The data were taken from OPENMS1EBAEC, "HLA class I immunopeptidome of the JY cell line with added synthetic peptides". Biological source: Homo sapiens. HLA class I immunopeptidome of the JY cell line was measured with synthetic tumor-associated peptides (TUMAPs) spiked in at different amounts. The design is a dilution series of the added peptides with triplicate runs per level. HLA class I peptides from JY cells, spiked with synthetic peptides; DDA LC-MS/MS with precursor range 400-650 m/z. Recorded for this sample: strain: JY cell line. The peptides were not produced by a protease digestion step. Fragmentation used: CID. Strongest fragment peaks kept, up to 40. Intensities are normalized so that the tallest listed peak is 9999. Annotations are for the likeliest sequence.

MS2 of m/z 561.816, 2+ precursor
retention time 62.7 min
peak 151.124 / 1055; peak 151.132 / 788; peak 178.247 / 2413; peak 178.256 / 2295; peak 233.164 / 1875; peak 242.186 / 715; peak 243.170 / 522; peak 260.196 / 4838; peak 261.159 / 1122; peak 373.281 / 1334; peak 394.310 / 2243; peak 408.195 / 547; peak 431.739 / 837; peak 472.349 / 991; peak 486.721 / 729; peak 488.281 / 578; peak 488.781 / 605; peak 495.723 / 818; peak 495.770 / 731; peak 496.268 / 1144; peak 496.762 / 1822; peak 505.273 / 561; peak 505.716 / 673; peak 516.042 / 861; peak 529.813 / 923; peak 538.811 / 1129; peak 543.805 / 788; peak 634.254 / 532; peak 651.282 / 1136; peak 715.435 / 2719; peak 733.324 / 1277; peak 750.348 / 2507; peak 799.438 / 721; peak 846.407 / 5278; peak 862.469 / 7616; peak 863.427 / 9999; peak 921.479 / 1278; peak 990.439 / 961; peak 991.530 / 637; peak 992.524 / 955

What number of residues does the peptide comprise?
Residues: 9.

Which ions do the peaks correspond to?
260.20: y(2) +KL | 373.28: y(3) +I | 472.35: y(4) +V | 715.44: y(6) +NE | 862.47: y(7) +M(ox) | 431.74: y(7)^2 | 488.28: y(8)^2 +L | 261.16: b(2) +FL | 408.20: b(3) +M(ox) | 651.28: b(5) +NE | 750.35: b(6) +V | 863.43: b(7) +I | 991.53: b(8) +K | 496.27: b(8)^2 | 242.19: y(2)-H2O | 243.17: y(2)-NH3 | 634.25: b(5)-NH3 | 733.32: b(6)-NH3 | 799.44: b(7)-CH4SO | 846.41: b(7)-NH3 | 233.16: a(2) | 529.81: prec-CH4SO^2 | 488.78: y(8)^2 iso1

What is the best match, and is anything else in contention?
FLM(ox)NEVIKL, confident

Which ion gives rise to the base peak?
At m/z 863.427: b(7), corresponding to the first 7 residues (FLMNEVI), charge 1+.